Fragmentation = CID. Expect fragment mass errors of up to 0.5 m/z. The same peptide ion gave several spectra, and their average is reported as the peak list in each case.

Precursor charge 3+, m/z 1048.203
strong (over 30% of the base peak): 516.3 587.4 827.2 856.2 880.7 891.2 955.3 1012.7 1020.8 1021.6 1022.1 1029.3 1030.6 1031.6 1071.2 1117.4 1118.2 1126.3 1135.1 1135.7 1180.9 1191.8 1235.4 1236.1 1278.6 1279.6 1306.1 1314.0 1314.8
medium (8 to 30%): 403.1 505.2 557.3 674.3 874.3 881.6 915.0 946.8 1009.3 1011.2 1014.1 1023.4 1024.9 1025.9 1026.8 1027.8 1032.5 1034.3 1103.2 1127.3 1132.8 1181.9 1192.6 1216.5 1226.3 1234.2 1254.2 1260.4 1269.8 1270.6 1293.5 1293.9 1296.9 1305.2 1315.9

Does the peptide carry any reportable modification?
The answer is yes: cyclised carbamidomethylation on C1.

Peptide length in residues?
29 residues in total.

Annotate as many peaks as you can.
y5+ at 557.3; y8+ at 880.7; y15++ at 827.2; y16++ at 891.2; y17++ at 955.3; y18++ at 1020.8; y19++ at 1071.2; y20++ at 1135.1; y21++ at 1191.8; y22++ at 1235.4; y23++ at 1278.6; y24++ at 1314.0; b4+ at 403.1; b5+ at 516.3; b6+ at 587.4; b7+ at 674.3; b9+ at 874.3; b22++ at 1180.9; y22-H2O++ at 1226.3; y23-H2O++ at 1269.8; y24-H2O++ at 1305.2; b12-H2O+ at 1216.5; b24++ or y12+ at 1293.5; y8+ iso1 at 881.6

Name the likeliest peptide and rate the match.
C(+39.99)STAIASSLQTMQQDMIDGLKPLLPVSVR (firm, 99%)

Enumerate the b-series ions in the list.
b4, b5, b6, b7, b9 and b22.